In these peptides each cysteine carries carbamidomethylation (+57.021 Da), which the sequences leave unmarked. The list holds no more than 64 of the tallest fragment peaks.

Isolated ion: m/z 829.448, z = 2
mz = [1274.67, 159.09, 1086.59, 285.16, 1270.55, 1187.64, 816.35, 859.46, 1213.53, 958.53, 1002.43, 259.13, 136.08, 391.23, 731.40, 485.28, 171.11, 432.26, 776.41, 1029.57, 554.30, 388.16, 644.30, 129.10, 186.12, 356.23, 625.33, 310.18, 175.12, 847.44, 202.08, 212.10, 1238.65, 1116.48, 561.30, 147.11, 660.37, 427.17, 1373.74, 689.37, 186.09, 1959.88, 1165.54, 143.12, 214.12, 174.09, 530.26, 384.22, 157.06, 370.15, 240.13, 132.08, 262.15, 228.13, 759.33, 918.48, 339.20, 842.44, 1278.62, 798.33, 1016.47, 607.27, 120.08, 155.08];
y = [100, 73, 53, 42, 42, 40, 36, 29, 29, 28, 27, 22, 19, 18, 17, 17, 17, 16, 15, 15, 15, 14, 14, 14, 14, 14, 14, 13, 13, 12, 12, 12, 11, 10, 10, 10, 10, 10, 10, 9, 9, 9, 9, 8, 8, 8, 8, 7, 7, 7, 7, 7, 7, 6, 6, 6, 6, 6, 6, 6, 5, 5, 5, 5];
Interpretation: VANVSTGAVQAVEGISR (0.99)
Formula: C69H120N22O25; Backbone bonds with an ion: 14 of 16; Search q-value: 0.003; Cleavage: one end was not made by the enzyme
Peak identities: y1 = 175.12 | y2 = 262.15 | y4 = 432.26 | y5 = 561.30 | y6 = 660.37 | y7 = 731.40 | y8 = 859.46 | y9 = 958.53 | y10 = 1029.57 | y11 = 1086.59 | y12 = 1187.64 | y13 = 1274.67 | y14 = 1373.74 | b2 = 171.11 | b3 = 285.16 | b4 = 384.22 | y8-NH3 = 842.44 | b6-H2O = 554.30 | a2 = 143.12 | a4 = 356.23 | int AN = 186.09 | int NV-CO = 186.12 | int NV = 214.12 | int VQ = 228.13

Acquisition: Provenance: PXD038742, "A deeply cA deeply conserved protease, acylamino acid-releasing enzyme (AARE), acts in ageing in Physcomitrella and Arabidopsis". Sample details: organism: Physcomitrella patens. The digest was prepared with trypsin. The experiment used Q Exactive as its mass spectrometer.